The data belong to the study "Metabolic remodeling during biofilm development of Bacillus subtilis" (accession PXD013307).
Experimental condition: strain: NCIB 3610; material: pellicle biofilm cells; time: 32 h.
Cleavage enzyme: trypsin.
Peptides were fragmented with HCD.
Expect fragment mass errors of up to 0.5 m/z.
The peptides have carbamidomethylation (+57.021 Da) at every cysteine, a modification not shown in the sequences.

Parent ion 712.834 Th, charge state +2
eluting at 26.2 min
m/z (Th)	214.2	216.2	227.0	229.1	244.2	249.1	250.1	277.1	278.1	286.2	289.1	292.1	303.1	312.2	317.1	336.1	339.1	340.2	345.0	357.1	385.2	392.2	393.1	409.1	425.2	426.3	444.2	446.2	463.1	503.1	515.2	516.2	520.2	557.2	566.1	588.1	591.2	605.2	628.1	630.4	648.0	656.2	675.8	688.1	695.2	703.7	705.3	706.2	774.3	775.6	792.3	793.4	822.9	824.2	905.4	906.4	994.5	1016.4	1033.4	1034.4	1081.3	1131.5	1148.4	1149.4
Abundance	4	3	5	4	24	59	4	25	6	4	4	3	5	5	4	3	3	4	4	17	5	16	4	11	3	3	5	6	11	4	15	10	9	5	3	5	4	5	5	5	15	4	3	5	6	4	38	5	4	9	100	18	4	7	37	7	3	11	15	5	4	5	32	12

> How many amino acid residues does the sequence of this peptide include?
12 amino acid residues.

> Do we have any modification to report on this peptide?
No.

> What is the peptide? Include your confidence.
YLDQLSGGQCQR (confidence 0.99)

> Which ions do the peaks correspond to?
249.1 -> a2; 277.1 -> b2; 303.1 -> y2; 392.2 -> b3; 393.1 -> b3 13C; 446.2 -> y3-NH3; 463.1 -> y3; 503.1 -> b4-NH3; 520.2 -> b4; 591.2 -> y4; 605.2 -> a5; 648.0 -> y5; 705.3 -> y6; 706.2 -> y6 13C; 774.3 -> y7-H2O; 792.3 -> y7; 793.4 -> y7 13C; 905.4 -> y8; 906.4 -> y8 13C; 1016.4 -> y9-NH3; 1033.4 -> y9; 1034.4 -> y9 13C; 1148.4 -> y10; 1149.4 -> y10 13C

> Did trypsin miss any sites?
No missed cleavages.

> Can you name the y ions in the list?
y2, y3, y4, y5, y6, y7, y8, y9 and y10.

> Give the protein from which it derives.
Petrobactin import ATP-binding protein YclP (yclP, P94420), residues 132 to 143.

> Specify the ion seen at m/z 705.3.
The peak at m/z 705.3 is assigned to y6, which represents the last 6 residues (GGQCQR), charge 1+.